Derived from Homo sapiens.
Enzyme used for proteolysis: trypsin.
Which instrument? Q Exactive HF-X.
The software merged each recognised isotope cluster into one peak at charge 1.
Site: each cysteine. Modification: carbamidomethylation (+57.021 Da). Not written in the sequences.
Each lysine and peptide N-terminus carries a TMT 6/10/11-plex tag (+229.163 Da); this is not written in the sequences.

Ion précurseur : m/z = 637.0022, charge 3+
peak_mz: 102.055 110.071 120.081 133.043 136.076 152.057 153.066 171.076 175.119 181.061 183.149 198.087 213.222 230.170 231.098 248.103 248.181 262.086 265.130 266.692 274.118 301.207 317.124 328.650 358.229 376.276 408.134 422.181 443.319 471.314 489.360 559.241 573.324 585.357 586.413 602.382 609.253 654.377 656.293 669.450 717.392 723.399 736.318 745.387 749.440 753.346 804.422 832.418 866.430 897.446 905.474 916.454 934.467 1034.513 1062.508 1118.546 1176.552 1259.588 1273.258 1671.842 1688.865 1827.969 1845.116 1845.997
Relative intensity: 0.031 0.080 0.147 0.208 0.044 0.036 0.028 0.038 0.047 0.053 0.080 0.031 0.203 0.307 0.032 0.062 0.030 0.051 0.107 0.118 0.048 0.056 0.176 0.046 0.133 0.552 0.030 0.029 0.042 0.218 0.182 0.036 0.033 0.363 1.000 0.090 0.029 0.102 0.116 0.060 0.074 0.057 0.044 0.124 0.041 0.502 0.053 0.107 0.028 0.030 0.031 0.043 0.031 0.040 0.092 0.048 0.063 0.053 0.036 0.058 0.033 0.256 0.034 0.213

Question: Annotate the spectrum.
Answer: y1 +K 376.276, y2 +I 489.360, y3 +P 586.413, b1 +A 301.207, b2 +G 358.229, b3 +L 471.314, b4 +N 585.357, b5 +C 745.387, b6 +S 832.418, b8 +TE 1062.508, b9 +N 1176.552, y4-64 669.450, b10-64 1259.588, a3 443.319, a5 717.392, a6 804.422, a8 1034.513, internal-TE 231.098, internal-NM[Oxidation] 262.086, imm E 102.055, imm C(cam) 133.043, whole tag 230.170

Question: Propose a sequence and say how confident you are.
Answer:
1. AGLNCSTENM[Oxidation]PIK (confidence 99%)

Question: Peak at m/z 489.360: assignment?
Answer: Identity of m/z 489.360: y2 - the last 2 residues (IK), charge 1+.